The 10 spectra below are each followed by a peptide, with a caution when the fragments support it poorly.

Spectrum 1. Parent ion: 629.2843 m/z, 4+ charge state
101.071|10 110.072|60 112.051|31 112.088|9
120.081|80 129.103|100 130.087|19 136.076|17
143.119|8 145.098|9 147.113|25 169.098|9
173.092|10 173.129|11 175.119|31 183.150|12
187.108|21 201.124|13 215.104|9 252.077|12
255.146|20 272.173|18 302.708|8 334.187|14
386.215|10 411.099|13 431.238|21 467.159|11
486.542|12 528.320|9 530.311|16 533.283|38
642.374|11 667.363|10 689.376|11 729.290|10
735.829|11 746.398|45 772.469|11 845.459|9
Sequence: S[+79.9663]RGSSM[+15.9949]SSC[+57.0215]HRPELVGGVFNPR with an M+1 precursor [0.35]; SRGS[+79.9663]SM[+15.9949]SSC[+57.0215]HRPELVGGVFNPR with an M+1 precursor [0.15]; SRGSS[+79.9663]M[+15.9949]SSC[+57.0215]HRPELVGGVFNPR with an M+1 precursor [0.15]; SRGSSM[+15.9949]S[+79.9663]SC[+57.0215]HRPELVGGVFNPR with an M+1 precursor [0.15]; something unlisted [0.20]
Localization is not certain.
Annotated peaks under the best match: 175.119 y1; 272.173 y2; 386.215 y3; 533.283 y4; 689.376 y6; 746.398 y7; 845.459 y8; 255.146 y2-NH3; 729.290 b13-H3PO4^2; 110.072 immonium H; 112.088 immonium R-NH3; 120.081 immonium F

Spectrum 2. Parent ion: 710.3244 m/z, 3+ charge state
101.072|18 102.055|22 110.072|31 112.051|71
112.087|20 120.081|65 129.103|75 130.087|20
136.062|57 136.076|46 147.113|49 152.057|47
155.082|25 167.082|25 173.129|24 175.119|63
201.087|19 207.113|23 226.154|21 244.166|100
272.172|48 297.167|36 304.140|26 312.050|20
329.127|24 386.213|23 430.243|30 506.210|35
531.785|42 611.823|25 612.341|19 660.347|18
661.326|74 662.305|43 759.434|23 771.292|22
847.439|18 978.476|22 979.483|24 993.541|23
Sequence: GS[+79.9663]MEKRPGC[+57.0215]QDLTIGSSPK with an M+1 precursor [0.15]; ERPVS[+79.9663]SGGLSVGQSSIGGC[+57.0215]GR with an M+2 precursor [0.15]; ERPVSS[+79.9663]GGLSVGQSSIGGC[+57.0215]GR with an M+2 precursor [0.10]; ERPVSSGGLS[+79.9663]VGQSSIGGC[+57.0215]GR with an M+2 precursor [0.05]; something unlisted [0.55]
Annotated peaks under the best match: 147.113 y1; 244.166 y2; 129.103 y1-H2O; 130.087 y1-NH3; 226.154 y2-H2O; 101.072 immonium Q; 102.055 immonium E; 112.087 immonium R-NH3

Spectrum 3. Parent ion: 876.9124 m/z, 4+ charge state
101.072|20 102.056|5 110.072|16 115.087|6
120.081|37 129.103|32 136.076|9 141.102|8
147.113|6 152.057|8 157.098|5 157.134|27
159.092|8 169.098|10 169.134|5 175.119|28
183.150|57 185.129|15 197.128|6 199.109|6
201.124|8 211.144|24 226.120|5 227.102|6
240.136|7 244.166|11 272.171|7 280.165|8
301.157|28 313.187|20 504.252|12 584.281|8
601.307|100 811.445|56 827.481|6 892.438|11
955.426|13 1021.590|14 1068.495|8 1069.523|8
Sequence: AIQFGFDES[+79.9663]PAITHST[+79.9663]PHAAGSVPIPIPGSNAR with an M+2 precursor [0.15]; AIQFGFDES[+79.9663]PAITHSTPHAAGS[+79.9663]VPIPIPGSNAR with an M+2 precursor [0.15]; AIQFGFDES[+79.9663]PAITHS[+79.9663]TPHAAGSVPIPIPGSNAR with an M+2 precursor [0.05]; AIQFGFDESPAITHST[+79.9663]PHAAGS[+79.9663]VPIPIPGSNAR with an M+2 precursor [0.05]; something unlisted [0.60]
Localization is not certain.
Annotated peaks under the best match: 175.119 y1; 504.252 y5; 601.307 y6; 301.157 y6^2; 811.445 y8; 1021.590 y10; 185.129 b2; 313.187 b3; 584.281 y6-NH3; 157.134 a2; 141.102 internal-PA-CO; 169.098 internal-PA; 169.134 internal-VP-CO; 183.150 internal-PI-CO; 197.128 internal-VP; 211.144 internal-PI; 101.072 immonium Q; 102.056 immonium E; 110.072 immonium H; 120.081 immonium F

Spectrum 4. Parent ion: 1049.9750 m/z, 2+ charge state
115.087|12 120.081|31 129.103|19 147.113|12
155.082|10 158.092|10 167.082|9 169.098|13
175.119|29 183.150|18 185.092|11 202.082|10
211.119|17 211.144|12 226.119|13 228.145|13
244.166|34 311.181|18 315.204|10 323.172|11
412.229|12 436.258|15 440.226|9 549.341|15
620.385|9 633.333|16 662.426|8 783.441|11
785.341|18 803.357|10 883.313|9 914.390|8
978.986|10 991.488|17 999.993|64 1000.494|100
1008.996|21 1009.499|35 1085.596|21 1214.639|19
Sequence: ART[+79.9663]EETDEPLLELSNSGR with an M+2 precursor [0.85]; ARTEET[+79.9663]DEPLLELSNSGR with an M+2 precursor [0.05]
Localization is not certain.
Calculated monoisotopic mass: 2095.9423 Da
Annotated peaks under the best match: 175.119 y1; 633.333 y6; 1085.596 y10; 1214.639 y11; 228.145 b2; 883.313 b7; 158.092 y1-NH3; 211.119 b2-NH3; 311.181 b3-H3PO4; 440.226 b4-H3PO4; 785.341 b7-H3PO4; 914.390 b8-H3PO4; 999.993 precursor-H3PO4^2; 1000.494 precursor-H3PO4^2 13C

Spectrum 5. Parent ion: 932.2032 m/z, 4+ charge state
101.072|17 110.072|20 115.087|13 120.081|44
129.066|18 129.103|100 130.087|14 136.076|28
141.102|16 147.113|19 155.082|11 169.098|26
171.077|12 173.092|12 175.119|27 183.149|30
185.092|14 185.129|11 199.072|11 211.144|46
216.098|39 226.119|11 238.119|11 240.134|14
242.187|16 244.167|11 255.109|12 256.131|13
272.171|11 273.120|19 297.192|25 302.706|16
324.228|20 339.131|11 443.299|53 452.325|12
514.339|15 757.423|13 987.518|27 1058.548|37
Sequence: TNGTATT[+79.9663]LPLLKPLVEYGSDDEDGVAGDEATAPAKK with an M+1 precursor [0.20]; TNGTAT[+79.9663]TLPLLKPLVEYGSDDEDGVAGDEATAPAKK with an M+1 precursor [0.15]; TNGTATTLPLLKPLVEYGS[+79.9663]DDEDGVAGDEATAPAKK with an M+1 precursor [0.10]; TNGT[+79.9663]ATTLPLLKPLVEYGSDDEDGVAGDEATAPAKK with an M+1 precursor [0.05]; something unlisted [0.50]
Localization is not certain.
Annotated peaks under the best match: 147.113 y1; 443.299 y4; 514.339 y5; 987.518 y10; 1058.548 y11; 216.098 b2; 273.120 b3; 129.103 y1-H2O; 130.087 y1-NH3; 199.072 b2-NH3; 255.109 b3-H2O; 240.134 internal-APA; 297.192 internal-PAK; 324.228 internal-LPL; 452.325 internal-PLLK; 136.076 immonium Y

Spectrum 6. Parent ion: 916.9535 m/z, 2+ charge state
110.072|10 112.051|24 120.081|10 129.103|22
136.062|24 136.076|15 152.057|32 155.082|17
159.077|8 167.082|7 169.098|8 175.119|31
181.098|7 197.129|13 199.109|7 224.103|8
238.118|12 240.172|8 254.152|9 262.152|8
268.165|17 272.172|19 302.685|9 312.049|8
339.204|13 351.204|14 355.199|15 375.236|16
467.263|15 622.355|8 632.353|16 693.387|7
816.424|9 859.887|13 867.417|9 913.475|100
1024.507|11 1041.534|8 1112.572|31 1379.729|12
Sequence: SAIT[+79.9663]PGIAQPPQTDLSR with an M+1 precursor [0.95]; S[+79.9663]AITPGIAQPPQTDLSR with an M+1 precursor [0.05]
Localization is not certain.
Calculated monoisotopic mass: 1830.8877 Da
Annotated peaks under the best match: 175.119 y1; 262.152 y2; 375.236 y3; 816.424 y7; 913.475 y8; 1041.534 y9; 1112.572 y10; 1379.729 y13; 159.077 b2; 1024.507 y9-NH3; 254.152 b3-H2O; 355.199 b4-H3PO4; 622.355 b7-H3PO4; 155.082 internal-PG; 268.165 internal-PGI; 339.204 internal-PGIA; 467.263 internal-PGIAQ

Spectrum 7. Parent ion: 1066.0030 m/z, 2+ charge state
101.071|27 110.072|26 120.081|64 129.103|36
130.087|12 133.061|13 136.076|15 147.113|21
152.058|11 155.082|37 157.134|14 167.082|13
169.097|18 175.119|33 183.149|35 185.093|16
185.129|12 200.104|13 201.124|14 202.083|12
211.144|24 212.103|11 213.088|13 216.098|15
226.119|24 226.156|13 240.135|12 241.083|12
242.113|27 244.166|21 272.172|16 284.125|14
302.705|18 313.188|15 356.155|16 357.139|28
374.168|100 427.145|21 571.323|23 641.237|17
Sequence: no reliable match

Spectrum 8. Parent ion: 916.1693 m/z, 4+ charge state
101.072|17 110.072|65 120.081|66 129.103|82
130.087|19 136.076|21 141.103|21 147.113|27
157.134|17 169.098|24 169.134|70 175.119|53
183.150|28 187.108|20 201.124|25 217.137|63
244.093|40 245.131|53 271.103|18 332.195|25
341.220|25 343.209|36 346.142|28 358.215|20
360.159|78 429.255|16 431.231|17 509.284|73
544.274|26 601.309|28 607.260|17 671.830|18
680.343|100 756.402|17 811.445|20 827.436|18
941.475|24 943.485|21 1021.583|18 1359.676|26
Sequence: no peptide assigned

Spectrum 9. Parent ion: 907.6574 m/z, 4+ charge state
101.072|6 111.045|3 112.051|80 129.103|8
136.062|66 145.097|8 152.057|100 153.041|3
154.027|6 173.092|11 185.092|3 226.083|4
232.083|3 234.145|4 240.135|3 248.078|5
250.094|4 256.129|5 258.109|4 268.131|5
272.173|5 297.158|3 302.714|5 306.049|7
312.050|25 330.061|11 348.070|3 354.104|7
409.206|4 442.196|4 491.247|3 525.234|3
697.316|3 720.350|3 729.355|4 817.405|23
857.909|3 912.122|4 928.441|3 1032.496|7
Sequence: TAT[+79.9663]PSEQPSASKTHLS[+79.9663]EKEPAQQSQPTQEQSK with an M+2 precursor [0.20]; TAT[+79.9663]PSEQPSAS[+79.9663]KTHLSEKEPAQQSQPTQEQSK with an M+2 precursor [0.20]; TAT[+79.9663]PSEQPS[+79.9663]ASKTHLSEKEPAQQSQPTQEQSK with an M+2 precursor [0.15]; TAT[+79.9663]PSEQPSASKT[+79.9663]HLSEKEPAQQSQPTQEQSK with an M+2 precursor [0.10]; something unlisted [0.35]
Localization is not certain.
Annotated peaks under the best match: 234.145 y2; 491.247 y4; 720.350 y6; 817.405 y7; 409.206 y7^2; 1032.496 y9; 173.092 b2; 354.104 b3; 129.103 y1-H2O; 928.441 y8-NH3; 256.129 b3-H3PO4; 697.316 b7-H3PO4; 145.097 a2; 101.072 immonium Q

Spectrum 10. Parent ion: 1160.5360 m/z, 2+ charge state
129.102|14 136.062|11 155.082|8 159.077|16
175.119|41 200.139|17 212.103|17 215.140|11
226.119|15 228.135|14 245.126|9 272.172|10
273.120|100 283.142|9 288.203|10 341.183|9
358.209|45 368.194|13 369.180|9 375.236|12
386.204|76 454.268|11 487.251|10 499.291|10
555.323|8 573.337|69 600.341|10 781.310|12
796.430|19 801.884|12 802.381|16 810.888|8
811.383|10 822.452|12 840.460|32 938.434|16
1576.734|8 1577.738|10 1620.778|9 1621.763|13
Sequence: SANLITPQDSSHEPTS[+79.9663]PTSLR with an M+2 precursor [0.95]
Calculated monoisotopic mass: 2317.0587 Da
Annotated peaks: 175.119 y1; 288.203 y2; 375.236 y3; 573.337 y5; 938.434 y8; 159.077 b2; 273.120 b3; 386.204 b4; 499.291 b5; 600.341 b6; 358.209 y3-NH3; 555.323 y5-H2O; 840.460 y8-H3PO4; 1620.778 y15-H3PO4; 810.888 y15-H3PO4^2; 368.194 b4-H2O; 369.180 b4-NH3; 245.126 a3; 200.139 internal-NL-CO; 215.140 internal-IT; 226.119 internal-PQ; 228.135 internal-NL; 811.383 y15-H3PO4^2 13C

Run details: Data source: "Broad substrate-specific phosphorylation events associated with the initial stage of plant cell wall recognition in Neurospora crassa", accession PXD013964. This one is from Neurospora crassa. Proteolysis was carried out with trypsin. MS instrument: Q Exactive.